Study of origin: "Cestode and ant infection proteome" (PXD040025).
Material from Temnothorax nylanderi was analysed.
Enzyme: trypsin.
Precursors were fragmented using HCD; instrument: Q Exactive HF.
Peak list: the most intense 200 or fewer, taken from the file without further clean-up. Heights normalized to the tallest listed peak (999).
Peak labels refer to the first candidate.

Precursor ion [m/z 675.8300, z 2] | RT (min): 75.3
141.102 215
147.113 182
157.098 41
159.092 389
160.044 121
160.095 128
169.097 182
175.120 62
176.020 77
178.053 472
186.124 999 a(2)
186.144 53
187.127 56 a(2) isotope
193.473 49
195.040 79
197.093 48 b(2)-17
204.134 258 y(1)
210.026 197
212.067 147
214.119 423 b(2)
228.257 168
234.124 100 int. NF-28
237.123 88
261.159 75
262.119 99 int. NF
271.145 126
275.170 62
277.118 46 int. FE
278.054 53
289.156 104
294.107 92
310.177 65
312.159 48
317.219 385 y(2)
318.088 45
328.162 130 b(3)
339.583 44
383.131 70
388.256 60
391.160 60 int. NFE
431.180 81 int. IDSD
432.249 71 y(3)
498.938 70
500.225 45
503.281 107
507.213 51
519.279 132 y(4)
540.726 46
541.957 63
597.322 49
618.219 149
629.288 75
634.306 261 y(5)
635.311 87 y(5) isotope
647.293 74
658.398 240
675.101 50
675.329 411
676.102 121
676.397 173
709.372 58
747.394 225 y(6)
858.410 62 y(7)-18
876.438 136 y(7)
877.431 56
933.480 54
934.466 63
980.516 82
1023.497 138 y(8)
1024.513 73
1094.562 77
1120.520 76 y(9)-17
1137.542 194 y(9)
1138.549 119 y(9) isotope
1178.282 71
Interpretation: NVNFEIDSDLK(cam) [75%]
Precursor neutral mass: 1349.645 Da